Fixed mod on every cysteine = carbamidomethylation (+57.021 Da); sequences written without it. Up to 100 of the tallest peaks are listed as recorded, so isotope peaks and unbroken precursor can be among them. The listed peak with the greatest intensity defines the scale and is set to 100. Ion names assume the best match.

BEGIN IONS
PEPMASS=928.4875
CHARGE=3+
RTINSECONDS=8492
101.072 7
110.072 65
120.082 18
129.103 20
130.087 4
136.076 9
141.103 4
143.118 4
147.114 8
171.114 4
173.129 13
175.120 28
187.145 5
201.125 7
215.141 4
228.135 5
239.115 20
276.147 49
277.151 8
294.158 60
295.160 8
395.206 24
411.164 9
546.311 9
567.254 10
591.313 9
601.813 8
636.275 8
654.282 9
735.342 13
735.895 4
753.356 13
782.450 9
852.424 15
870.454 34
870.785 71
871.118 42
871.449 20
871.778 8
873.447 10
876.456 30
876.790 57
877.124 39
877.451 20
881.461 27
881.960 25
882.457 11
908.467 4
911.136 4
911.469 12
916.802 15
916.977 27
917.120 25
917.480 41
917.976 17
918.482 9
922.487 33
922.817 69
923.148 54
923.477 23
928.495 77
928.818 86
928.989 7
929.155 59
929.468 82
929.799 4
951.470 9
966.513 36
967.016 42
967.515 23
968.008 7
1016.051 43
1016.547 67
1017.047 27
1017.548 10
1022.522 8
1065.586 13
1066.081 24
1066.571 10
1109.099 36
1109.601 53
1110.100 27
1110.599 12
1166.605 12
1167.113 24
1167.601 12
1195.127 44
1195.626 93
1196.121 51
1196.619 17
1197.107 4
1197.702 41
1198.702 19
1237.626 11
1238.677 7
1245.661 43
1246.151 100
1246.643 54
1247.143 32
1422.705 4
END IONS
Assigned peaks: 1195.626 y22++ isotope | 922.817 precursor-NH3+++ | 1016.547 y18++ isotope | 110.072 H immonium | 294.158 b3 | 876.790 y24+++ isotope | 923.148 precursor-NH3+++ isotope | 1109.601 y20++ isotope | 1196.121 y22++ 2nd isotope | 276.147 b3-H2O | 1195.127 y22++ | 1016.051 y18++ | 1245.661 y23++ | 967.016 y17++ isotope | 917.480 y16++ isotope | 877.124 y24+++ 2nd isotope | 966.513 y17++ | 1109.099 y20++ | 922.487 precursor-H2O+++ | 876.456 y24+++ | 175.120 y1 | 916.977 y16++ | 1110.100 y20++ 2nd isotope | 881.461 y15++ | 1017.047 y18++ 2nd isotope | 881.960 y15++ isotope | 1066.081 y19++ isotope | 1167.113 y21++ isotope | 395.206 b4 | 923.477 precursor-NH3+++ 2nd isotope | 967.515 y17++ 2nd isotope | 239.115 internal HT | 129.103 a2 | 877.451 y24+++ 3rd isotope | 120.082 F immonium | 1196.619 y22++ 3rd isotope | 917.976 y16++ 2nd isotope | 852.424 b9 | 1065.586 y19++ | 753.356 b8 | 735.342 b8-H2O | 173.129 internal LS-CO | 1110.599 y20++ 3rd isotope | 1166.605 y21++ | 882.457 y15++ 2nd isotope | 567.254 b6 | 1017.548 y18++ 3rd isotope | 411.164 internal HTGD | 654.282 b7 | 918.482 y16++ 3rd isotope | 1022.522 b11 | 277.151 b3-H2O isotope | 295.160 b3 isotope | 636.275 b7-H2O | 201.125 internal LS | 101.072 Q immonium | 187.145 internal TL-CO | 215.141 internal TL | 143.118 internal VA-CO | 171.114 internal VA
Top candidate: GVHTGDSVVVAPAQTLSNAEFQMLRR 90%
Mods: none
Molecular formula: C119H195N37O38S
Share of listed intensity explained: 63%
Bonds covered: 11 of 25
Species: Homo sapiens
Precursor neutral mass: 2782.441 Da
Order not fixed by the main ion series: G1-V2, P12-R25

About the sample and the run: Sample organism: Homo sapiens. Experimental condition: method: Q Exactive, LC-MS/MS. Fragmentation used: HCD.